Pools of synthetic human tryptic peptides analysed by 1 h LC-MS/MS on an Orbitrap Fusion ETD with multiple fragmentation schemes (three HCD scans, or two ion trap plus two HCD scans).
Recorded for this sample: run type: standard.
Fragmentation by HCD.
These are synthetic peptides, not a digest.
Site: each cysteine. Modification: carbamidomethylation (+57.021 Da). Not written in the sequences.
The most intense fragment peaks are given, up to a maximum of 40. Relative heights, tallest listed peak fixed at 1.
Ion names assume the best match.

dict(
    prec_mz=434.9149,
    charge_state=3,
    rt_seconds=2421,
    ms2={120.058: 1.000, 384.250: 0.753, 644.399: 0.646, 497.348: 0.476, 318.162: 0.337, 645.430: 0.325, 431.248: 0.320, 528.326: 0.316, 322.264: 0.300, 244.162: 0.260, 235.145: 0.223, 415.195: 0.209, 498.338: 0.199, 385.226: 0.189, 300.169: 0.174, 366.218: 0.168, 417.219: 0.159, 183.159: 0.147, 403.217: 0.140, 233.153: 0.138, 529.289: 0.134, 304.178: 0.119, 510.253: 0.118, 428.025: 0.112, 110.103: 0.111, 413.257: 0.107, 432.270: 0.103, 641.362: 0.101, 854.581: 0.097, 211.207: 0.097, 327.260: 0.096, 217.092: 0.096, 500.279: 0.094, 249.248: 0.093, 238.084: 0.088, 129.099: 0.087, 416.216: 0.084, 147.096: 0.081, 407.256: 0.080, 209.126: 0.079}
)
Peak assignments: 244.16 [y2]; 641.36 [b6]; 510.25 [b5-H2O]
Matches:
- TSEIPIFLGTPK 60%
Measured neutral mass: 1301.723 Da